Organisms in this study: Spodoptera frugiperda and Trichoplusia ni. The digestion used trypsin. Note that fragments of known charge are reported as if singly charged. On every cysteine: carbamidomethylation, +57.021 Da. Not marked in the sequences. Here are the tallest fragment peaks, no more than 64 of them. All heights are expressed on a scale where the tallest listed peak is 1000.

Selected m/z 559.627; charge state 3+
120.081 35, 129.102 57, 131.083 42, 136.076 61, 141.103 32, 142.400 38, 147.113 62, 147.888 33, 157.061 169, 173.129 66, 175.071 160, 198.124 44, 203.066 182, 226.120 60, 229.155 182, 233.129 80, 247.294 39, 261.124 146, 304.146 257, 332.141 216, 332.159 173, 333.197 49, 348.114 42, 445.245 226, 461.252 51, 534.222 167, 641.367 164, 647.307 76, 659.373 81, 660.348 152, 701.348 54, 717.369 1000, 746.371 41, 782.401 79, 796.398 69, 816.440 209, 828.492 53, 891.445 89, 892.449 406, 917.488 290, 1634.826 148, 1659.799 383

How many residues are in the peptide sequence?
Length: 15 residues.

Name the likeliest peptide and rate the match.
#1 SDPYAIITVGAQQWK: 0.99

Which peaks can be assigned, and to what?
147.113,y1
333.197,y2
461.252,y3
660.348,y5
717.369,y6
816.440,y7
917.488,y8
203.066,b2
534.222,b5
647.307,b6
129.102,y1-H2O
175.071,a2
233.129,PY-CO internal
261.124,PY internal
332.159,PYA internal
445.245,PYAI internal
136.076,imm Y